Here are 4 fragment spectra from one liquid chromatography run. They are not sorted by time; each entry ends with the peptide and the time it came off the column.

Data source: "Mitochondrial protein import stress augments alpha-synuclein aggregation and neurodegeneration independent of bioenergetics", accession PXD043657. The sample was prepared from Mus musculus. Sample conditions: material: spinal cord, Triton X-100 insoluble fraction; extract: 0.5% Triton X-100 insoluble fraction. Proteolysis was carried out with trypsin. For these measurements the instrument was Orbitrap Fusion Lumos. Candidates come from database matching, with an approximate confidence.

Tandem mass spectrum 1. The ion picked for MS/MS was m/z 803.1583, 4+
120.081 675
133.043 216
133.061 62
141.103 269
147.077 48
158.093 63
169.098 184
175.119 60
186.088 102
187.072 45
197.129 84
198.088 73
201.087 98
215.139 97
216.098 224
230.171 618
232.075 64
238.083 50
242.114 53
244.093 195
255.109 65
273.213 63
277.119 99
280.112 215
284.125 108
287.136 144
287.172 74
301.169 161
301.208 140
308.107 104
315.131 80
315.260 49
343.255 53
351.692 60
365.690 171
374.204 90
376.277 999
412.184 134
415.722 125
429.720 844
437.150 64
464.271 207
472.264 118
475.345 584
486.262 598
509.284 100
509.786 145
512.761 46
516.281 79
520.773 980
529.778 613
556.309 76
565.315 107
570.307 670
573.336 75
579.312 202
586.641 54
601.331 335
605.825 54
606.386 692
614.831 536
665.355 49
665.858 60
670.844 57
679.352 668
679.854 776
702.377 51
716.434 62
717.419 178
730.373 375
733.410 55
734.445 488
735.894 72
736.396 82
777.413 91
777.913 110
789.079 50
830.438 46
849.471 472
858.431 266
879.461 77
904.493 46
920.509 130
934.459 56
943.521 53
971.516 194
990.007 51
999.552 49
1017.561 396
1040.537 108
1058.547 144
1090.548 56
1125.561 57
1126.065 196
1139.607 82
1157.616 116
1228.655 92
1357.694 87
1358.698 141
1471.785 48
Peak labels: 120.081 is imm(F), 133.043 is imm(C(cam)), 141.103 is int. PA-28, 158.093 is int. NA-28, 169.098 is int. PA, 186.088 is int. NA, 187.072 is int. AN[Deamidated], 197.129 is int. IT-18, 198.088 is int. TN-18, 201.087 is int. AE, 215.139 is int. IT, 216.098 is int. TN, 230.171 is cleaved tag, 232.075 is int. AC[Carbamidomethyl], 244.093 is int. N[Deamidated]Q, 273.213 is a1, 277.119 is int. FE, 280.112 is int. C[Carbamidomethyl]F-28, 284.125 is int. PAN[Deamidated], 287.136 is int. TNA, 301.169 is b3^2, 301.208 is b1, 308.107 is int. C[Carbamidomethyl]F, 315.131 is int. AN[Deamidated]Q, 365.690 is b4^2, 376.277 is y1, 412.184 is int. PAN[Deamidated]Q, 429.720 is b5^2, 437.150 is int. C[Carbamidomethyl]FE, 464.271 is b2, 475.345 is y2, 486.262 is b6^2, 509.284 is y7^2, 520.773 is b7-18^2, 529.778 is b7^2, 570.307 is b8-18^2, 573.336 is a3, 579.312 is b8^2, 601.331 is b3, 605.825 is b9-18^2, 606.386 is y3, 614.831 is b9^2, 670.844 is b10-17^2, 679.352 is b10^2, 679.854 is b10^2 13C, 702.377 is a4, 716.434 is y4-18, 717.419 is y4-17, 730.373 is b4, 734.445 is y4, 735.894 is b11^2, 736.396 is b11^2 13C, 777.413 is b12-18^2, 777.913 is b12-18^2 13C, 830.438 is a5, 849.471 is y5, 858.431 is b5, 920.509 is y6, 943.521 is a6, 971.516 is b6, 1017.561 is y7, 1040.537 is b7-18, 1058.547 is b7, 1139.607 is b8-18, 1157.616 is b8, 1228.655 is b9, 1357.694 is b10, 1358.698 is b10 13C
Interpretation: [TMT6plex]-AYHEQLSVAEITNAC[Carbamidomethyl]FEPAN[Deamidated]QMVK[TMT6plex]
Estimated probability: 0.99
Alternative assignments: none close
RT (min): 102.3

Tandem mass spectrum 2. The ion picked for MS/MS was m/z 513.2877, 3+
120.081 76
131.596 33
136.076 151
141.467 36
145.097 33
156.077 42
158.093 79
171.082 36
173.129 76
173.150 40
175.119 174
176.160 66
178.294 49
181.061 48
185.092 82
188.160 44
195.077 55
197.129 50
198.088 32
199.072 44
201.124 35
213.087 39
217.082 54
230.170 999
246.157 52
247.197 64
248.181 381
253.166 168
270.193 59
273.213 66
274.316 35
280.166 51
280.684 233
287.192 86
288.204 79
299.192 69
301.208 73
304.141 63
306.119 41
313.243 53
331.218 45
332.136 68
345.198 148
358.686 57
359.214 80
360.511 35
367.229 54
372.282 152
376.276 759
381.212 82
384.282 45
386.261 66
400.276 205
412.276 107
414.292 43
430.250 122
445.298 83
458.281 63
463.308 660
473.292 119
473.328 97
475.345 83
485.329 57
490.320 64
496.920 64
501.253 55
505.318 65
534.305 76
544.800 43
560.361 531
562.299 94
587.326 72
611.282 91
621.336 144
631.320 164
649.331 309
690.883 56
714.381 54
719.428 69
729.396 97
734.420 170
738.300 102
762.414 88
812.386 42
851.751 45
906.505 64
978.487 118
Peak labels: 136.076 is imm(Y), 230.170 is cleaved tag, 253.166 is b2-17, 270.193 is b2, 280.684 is y3^2, 376.276 is y1, 445.298 is y2-18, 463.308 is y2, 534.305 is a4, 560.361 is y3, 562.299 is b4, 621.336 is a5, 631.320 is b5-18, 649.331 is b5, 734.420 is a6, 762.414 is b6, 978.487 is b8
Interpretation: IRYESLTDPSK[TMT6plex]
Estimated probability: 0.99
Alternative assignments: none close
RT (min): 56.0

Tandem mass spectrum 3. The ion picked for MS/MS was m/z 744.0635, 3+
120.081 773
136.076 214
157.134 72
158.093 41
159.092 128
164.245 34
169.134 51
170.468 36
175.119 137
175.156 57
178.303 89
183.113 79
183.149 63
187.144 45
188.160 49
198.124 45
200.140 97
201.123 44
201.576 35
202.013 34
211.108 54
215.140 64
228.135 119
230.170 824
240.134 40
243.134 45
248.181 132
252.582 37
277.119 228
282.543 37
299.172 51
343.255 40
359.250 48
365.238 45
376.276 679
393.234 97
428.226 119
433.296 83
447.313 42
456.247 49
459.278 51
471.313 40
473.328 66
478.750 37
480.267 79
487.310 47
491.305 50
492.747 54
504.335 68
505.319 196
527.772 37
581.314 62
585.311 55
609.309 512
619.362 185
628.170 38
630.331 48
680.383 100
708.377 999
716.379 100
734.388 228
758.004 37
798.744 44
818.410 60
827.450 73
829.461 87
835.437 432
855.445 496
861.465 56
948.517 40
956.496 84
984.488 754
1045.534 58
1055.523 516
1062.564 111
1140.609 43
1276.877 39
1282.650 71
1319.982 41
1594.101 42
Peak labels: 120.081 is imm(F), 136.076 is imm(Y), 187.144 is int. IT-28, 200.140 is int. IN-28, 215.140 is int. IT, 228.135 is int. IN, 230.170 is cleaved tag, 277.119 is int. FE, 299.172 is int. AIN, 359.250 is y1-17, 365.238 is a1, 376.276 is y1, 393.234 is b1, 480.267 is b2, 487.310 is y2-18, 505.319 is y2, 581.314 is a3, 609.309 is b3, 619.362 is y3, 680.383 is a4, 708.377 is b4, 716.379 is y4-18, 734.388 is y4, 818.410 is y5-17, 827.450 is a5, 835.437 is y5, 855.445 is b5, 948.517 is y6, 956.496 is a6, 984.488 is b6, 1045.534 is y7-17, 1055.523 is b7, 1062.564 is y7, 1282.650 is b9
Interpretation: [TMT6plex]-YSEVFEAINITN[Deamidated]NEK[TMT6plex]
Estimated probability: 0.98
Alternative assignments: none close
RT (min): 110.4

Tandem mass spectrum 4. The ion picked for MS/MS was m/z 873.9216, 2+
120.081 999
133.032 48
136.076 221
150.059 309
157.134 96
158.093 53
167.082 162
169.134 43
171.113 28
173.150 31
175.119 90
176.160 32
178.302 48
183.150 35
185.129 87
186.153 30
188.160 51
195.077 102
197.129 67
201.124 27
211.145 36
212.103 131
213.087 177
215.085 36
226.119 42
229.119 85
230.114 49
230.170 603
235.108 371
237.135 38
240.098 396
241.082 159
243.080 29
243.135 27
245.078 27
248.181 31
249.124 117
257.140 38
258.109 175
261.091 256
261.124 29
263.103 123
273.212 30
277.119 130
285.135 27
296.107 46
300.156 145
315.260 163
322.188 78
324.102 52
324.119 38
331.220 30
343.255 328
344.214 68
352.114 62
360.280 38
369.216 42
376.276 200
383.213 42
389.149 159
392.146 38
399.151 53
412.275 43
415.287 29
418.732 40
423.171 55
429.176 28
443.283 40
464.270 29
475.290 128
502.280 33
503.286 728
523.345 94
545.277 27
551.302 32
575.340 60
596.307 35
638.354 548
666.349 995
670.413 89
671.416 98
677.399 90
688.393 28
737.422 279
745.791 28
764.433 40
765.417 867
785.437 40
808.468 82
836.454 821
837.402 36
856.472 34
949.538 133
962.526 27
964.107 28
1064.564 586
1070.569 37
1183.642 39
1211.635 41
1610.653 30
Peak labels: 120.081 is imm(F), 136.076 is imm(Y), 150.059 is y1, 157.134 is int. AL-28, 171.113 is int. VA, 185.129 is int. AL, 201.124 is int. LD-28, 229.119 is int. LD, 230.114 is int. EQ-28, 230.170 is cleaved tag, 235.108 is int. DF-28, 240.098 is int. EQ-18, 249.124 is int. FE-28, 258.109 is int. EQ, 261.091 is y2-18, 263.103 is int. DF, 277.119 is int. FE, 296.107 is int. C[Carbamidomethyl]Y-28, 300.156 is int. ALD, 315.260 is a1, 324.102 is int. C[Carbamidomethyl]Y, 343.255 is b1, 389.149 is y3-18, 392.146 is int. DFE, 423.171 is int. C[Carbamidomethyl]YV, 475.290 is a2, 503.286 is b2, 638.354 is a3, 666.349 is b3, 737.422 is a4, 765.417 is b4, 836.454 is b5, 949.538 is b6, 1064.564 is b7, 1183.642 is a8, 1211.635 is b8
Interpretation: [TMT6plex]-LC[Carbamidomethyl]YVALDFEQEM
Estimated probability: 0.99
Alternative assignments: none close
RT (min): 125.0